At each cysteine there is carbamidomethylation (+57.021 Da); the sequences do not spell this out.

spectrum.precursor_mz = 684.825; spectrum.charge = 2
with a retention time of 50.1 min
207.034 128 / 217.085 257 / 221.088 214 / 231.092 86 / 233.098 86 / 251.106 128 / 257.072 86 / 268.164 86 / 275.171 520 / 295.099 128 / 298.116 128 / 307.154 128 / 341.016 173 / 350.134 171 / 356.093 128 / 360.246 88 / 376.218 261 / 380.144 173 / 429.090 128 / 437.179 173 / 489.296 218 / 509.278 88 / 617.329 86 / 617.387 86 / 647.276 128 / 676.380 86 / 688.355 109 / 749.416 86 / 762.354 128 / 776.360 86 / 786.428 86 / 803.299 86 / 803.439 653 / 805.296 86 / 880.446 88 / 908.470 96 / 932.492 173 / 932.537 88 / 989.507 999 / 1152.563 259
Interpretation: TDYGEWQLTAGK
Probability: 99%
Modified residues: none
Molecular formula: C61H89N15O21
Bond coverage: 7 of 11
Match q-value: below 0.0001
Measured neutral mass: 1367.635 Da
Residues the ladder does not order: T1-D2, W6-Q7, A10-K12
Explained peaks:
217.085	b2
275.171	y3
350.134	internal YGE
376.218	y4
380.144	b3
489.296	y5
786.428	y7-17
803.439	y7
932.492	y8
989.507	y9
1152.563	y10

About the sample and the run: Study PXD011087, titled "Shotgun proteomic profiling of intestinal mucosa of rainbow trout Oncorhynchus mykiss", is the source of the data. Source organism: Oncorhynchus mykiss. Rainbow trout were bath-exposed to Yersinia ruckeri biotype 1 (CSF007-82) or biotype 2 (A7959-11), or mock-exposed to sterile broth, and the posterior intestinal mucosa was sampled to profile proteome changes. Pools of three fish form three biological replicates per group; these runs are the information-dependent acquisition runs at 3 days post exposure. Recorded for this sample: material: posterior intestinal mucosa; treatment: Yersinia ruckeri biotype 1 (CSF007-82) bath exposure; time: 3 days post exposure; extract: FASP tryptic digest. Proteins were digested with trypsin. Tandem mass spectra were obtained on TripleTOF 5600.